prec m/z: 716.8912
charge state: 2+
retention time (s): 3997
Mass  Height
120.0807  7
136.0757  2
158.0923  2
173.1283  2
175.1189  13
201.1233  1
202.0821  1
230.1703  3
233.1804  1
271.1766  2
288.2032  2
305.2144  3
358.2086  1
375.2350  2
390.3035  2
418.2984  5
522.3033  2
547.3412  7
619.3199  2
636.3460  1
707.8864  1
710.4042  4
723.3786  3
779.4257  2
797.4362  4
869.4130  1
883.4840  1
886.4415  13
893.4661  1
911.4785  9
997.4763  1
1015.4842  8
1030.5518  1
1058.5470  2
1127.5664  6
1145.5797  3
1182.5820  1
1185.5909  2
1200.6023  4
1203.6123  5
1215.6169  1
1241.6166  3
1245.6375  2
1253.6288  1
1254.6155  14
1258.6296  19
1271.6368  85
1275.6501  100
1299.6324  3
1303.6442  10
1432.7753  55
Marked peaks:
F immonium: 120.0807
Y immonium: 136.0757
y1-NH3: 158.0923
y1: 175.1189
y2-NH3: 271.1766
y2: 288.2032
cleaved tag: 305.2144
y3-NH3: 358.2086
y3: 375.2350
a1: 390.3035
b1: 418.2984
y4: 522.3033
b2: 547.3412
y5-NH3: 619.3199
y5: 636.3460
precursor-H2O²⁺: 707.8864
b3: 710.4042
y6: 723.3786
b4-H2O: 779.4257
b4: 797.4362
y7-NH3: 869.4130
a5: 883.4840
y7: 886.4415
b5-H2O: 893.4661
b5: 911.4785
y8-H2O: 997.4763
y8: 1015.4842
a6: 1030.5518
b6: 1058.5470
b7-H2O: 1127.5664
b7: 1145.5797
precursor: 1432.7753
Match: [+304.2071]-LEYSNFSIR
Confidence in the match: firm
Other candidates: nothing close
Modifications: a TMTpro tag on the N-terminus | Formula: C59[13C]7H102N14[15N]2O19 | Precursor error: -0.3 ppm | Share of listed intensity explained: 40% | Cleavages seen: 8 of 8 | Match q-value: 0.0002 | From protein: Acylphosphatase-2 (Acyp2, P35745) | Taxon: Rattus norvegicus

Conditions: The sample derives from Rattus norvegicus. Experimental condition: material: hippocampus; time: aged (70 weeks old at start); tmt mix: ethanol gavage and water gavage rats; fraction: 6. Protease used: trypsin. The spectra were recorded on Q Exactive HF.